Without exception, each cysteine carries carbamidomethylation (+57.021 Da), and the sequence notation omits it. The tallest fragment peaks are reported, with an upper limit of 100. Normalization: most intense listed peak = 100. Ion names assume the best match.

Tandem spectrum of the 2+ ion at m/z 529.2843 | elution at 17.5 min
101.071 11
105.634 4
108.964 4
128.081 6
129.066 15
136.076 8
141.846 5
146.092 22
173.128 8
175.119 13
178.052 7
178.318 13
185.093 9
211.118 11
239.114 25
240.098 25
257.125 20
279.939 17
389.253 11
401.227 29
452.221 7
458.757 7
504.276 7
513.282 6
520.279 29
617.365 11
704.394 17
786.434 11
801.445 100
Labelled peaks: 101.07 a1 | 175.12 y1 | 185.09 internal PS | 239.11 b2-H2O | 240.10 b2-NH3 | 257.13 b2 | 389.25 y3 | 401.23 y7^2 | 504.28 y4 | 520.28 prec-H2O^2 | 617.37 y5 | 704.39 y6 | 801.45 y7
Best match: QQPSLDTLR, probability 99%
Elemental formula: C44H76N14O16 | Theoretical neutral mass: 1056.5564 Da | Explained intensity: 67% | Bonds covered: 6 of 8 | Neutral mass: 1056.554 Da | Order taken from the database: T7-L8

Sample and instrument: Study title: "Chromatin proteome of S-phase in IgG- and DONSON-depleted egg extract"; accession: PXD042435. Organism: Xenopus laevis. Recorded for this sample: material: egg extract replicating chromatin; fraction: band 08. The protease here was trypsin. Instrument of acquisition: Orbitrap Fusion Lumos.